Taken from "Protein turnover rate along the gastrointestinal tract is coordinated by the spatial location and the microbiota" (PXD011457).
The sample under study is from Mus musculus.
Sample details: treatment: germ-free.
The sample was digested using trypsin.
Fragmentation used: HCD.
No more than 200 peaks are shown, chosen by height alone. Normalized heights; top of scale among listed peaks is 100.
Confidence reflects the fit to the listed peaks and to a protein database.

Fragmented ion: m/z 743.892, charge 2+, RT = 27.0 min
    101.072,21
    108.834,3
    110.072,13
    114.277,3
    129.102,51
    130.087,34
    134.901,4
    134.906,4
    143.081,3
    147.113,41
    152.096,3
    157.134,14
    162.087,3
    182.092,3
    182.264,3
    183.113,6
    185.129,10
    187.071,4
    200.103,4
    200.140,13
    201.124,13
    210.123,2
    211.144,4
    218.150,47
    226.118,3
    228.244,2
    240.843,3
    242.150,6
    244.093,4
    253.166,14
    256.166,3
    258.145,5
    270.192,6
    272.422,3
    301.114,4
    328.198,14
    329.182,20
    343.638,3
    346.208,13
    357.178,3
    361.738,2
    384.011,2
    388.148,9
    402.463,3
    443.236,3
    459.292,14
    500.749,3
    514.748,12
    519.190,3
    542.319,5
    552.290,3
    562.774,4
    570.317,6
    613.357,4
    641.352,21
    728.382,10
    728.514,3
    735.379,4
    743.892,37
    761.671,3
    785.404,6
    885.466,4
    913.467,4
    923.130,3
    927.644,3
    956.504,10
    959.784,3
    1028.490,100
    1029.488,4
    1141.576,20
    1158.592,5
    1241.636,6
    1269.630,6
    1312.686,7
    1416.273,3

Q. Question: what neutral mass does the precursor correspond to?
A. 1485.769 Da, which is the difference m/z − 1.00728 multiplied by 2.

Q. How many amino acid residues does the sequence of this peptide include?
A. It has 13 residues.

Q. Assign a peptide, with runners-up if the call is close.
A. LRNWASGQDLQAK, confident, 99%

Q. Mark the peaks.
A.
147.113: y1+
218.150: y2+
346.208: y3+
459.292: y4+
270.192: b2+
570.317: b4+
641.352: b5+
728.382: b6+
785.404: b7+
913.467: b8+
1028.490: b9+
514.748: b9++
1141.576: b10+
1269.630: b11+
129.102: y1-H2O+
130.087: y1-NH3+
200.140: y2-H2O+
201.124: y2-NH3+
328.198: y3-H2O+
329.182: y3-NH3+
253.166: b2-NH3+
562.774: b10-NH3++
542.319: a4+
613.357: a5+
885.466: a8+
1241.636: a11+
735.379: precursor-NH3++
743.892: precursor++
200.103: int QA
242.150: int LQ
244.093: int QD
301.114: int GQD
357.178: int QDL
388.148: int SGQD
101.072: Imm-Q
1029.488: b9+ isotope